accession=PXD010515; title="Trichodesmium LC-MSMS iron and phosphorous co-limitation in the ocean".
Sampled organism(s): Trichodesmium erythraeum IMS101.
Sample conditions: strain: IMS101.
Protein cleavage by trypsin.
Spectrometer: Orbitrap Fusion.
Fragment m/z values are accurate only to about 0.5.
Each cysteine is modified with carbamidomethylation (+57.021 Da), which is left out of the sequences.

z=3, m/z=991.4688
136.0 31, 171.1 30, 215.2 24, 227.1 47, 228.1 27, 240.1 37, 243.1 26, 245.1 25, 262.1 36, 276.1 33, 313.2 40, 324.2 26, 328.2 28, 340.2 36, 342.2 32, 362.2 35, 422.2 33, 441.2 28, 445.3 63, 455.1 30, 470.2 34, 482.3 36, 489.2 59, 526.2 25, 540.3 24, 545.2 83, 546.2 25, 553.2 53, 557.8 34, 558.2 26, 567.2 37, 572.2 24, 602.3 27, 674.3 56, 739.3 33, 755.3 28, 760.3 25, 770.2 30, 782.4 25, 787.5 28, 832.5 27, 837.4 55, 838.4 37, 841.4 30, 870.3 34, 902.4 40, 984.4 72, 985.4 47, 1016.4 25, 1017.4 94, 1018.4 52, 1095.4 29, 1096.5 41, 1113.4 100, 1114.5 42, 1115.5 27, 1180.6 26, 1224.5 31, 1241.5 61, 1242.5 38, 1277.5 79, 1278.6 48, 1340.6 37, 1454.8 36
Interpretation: PGVDLASFDDPYLLEVQEFYEQNQR
Chance of being right: 99%
Competing matches: none found
Modifications: none; Formula: C134H194N32O45; Calculated mass: 2971.3876 Da; Share of listed intensity explained: 42%; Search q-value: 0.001; Source protein: YcaO domain-containing protein (Tery_2355, Q112J9); Species: Trichodesmium erythraeum; Precursor neutral mass: 2971.385 Da
Explained peaks:
  545.2 y4
  674.3 y5 +E
  837.4 y6 +Y
  984.4 y7 +F
  1113.4 y8 +E
  1241.5 y9 +Q
  1340.6 y10 +V
  482.3 b5
  553.2 b6 +A
  787.5 b8 +SF
  902.4 b9 +D
  1017.4 b10 +D
  1277.5 b12 +PY
  1095.4 y8-H2O
  136.0 imm(Y)
  546.2 y4 iso1
  838.4 y6 iso1
  985.4 y7 iso1
  1018.4 b10 iso1
  1242.5 y9 iso1